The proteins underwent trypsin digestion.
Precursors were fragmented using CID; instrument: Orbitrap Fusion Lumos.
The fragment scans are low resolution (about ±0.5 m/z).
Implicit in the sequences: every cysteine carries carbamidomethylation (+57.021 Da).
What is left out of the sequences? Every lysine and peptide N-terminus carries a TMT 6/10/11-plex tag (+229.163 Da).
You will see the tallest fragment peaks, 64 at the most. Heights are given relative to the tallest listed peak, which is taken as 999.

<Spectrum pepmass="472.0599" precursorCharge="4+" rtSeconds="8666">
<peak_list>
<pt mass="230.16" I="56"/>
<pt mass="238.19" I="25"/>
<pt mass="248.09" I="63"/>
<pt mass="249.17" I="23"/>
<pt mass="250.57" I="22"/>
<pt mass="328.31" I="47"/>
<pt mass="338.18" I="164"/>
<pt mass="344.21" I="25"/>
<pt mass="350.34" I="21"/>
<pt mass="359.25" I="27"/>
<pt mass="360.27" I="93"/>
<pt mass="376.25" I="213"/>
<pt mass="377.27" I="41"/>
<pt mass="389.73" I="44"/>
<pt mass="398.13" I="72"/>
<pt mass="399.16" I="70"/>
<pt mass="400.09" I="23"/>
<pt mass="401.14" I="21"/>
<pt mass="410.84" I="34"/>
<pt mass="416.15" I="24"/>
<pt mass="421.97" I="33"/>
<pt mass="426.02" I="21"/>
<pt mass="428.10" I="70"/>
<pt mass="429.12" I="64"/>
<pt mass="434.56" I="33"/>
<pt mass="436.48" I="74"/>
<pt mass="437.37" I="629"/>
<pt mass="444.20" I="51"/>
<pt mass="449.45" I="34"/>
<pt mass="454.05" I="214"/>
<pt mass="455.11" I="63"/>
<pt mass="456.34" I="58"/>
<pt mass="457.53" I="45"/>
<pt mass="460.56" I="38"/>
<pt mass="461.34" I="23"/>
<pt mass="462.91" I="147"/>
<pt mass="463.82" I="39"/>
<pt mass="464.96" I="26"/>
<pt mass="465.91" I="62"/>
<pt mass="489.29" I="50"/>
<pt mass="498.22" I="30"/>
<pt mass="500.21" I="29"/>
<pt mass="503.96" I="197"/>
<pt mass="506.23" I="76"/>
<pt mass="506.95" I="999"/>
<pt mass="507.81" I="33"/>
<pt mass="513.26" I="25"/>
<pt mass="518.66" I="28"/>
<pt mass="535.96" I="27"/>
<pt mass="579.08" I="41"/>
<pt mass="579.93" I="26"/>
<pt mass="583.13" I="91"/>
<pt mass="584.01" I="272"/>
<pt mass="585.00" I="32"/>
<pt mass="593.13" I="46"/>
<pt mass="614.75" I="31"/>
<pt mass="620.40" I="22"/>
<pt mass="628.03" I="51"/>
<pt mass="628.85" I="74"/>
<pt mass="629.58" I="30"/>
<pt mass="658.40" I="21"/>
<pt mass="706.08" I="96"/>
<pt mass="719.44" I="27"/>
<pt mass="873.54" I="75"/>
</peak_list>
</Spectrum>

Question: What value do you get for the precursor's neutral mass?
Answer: Taking the proton mass 1.00728 off the m/z and then multiplying by 4 gives 1884.210 Da.

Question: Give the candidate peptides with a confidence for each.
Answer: VALAAKPGPFVK, 99%

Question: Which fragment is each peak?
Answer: {"360.27": "y4^2", "376.25": "y1", "377.27": "y1 M+1", "437.37": "y6^2", "506.95": "b6^2", "513.26": "b3", "584.01": "b8^2", "706.08": "b10^2", "719.44": "y4", "873.54": "y6"}

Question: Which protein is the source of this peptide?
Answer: Adenylyl cyclase-associated protein 1 (Cap1, Q08163), residues 143 to 154.